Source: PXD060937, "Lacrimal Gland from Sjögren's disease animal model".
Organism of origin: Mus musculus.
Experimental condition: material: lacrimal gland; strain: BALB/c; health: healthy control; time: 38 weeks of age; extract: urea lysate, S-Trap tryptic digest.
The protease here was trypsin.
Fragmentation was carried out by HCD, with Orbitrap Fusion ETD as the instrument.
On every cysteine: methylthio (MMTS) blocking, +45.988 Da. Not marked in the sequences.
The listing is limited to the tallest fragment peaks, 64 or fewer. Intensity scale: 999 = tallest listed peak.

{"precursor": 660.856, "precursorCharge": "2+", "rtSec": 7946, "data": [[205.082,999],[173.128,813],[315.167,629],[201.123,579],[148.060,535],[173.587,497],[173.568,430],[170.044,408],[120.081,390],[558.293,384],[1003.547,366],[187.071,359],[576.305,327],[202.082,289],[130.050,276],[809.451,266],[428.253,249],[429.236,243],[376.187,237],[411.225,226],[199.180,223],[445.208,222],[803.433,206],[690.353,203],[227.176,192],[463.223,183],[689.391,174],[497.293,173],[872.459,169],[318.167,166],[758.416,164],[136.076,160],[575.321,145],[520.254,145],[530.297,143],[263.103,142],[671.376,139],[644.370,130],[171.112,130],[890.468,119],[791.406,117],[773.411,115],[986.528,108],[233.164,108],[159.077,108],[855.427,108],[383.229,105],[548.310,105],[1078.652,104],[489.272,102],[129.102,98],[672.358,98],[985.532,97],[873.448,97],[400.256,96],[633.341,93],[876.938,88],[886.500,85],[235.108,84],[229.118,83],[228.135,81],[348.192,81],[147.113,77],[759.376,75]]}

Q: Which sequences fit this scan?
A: SILDFISNLLGE
Certainty: firm, 99%

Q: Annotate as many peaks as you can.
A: {"120.081": "imm F", "130.050": "y1-H2O", "148.060": "y1", "171.112": "internal-LG", "173.128": "a2", "187.071": "y2-H2O", "199.180": "internal-IL-CO", "201.123": "b2", "202.082": "internal-SN", "205.082": "y2", "227.176": "internal-IL", "228.135": "internal-NL", "229.118": "internal-LD", "235.108": "internal-DF-CO", "263.103": "internal-DF", "315.167": "internal-ISN", "318.167": "y3", "348.192": "internal-FIS", "376.187": "internal-LDF", "411.225": "b4-H2O", "428.253": "internal-ISNL", "429.236": "b4", "463.223": "internal-DFIS", "489.272": "internal-ILDF", "548.310": "a5", "558.293": "b5-H2O", "576.305": "b5", "671.376": "b6-H2O", "689.391": "b6", "758.416": "b7-H2O", "872.459": "b8-H2O", "873.448": "b8-NH3", "890.468": "b8", "985.532": "b9-H2O", "986.528": "b9-NH3", "1003.547": "b9"}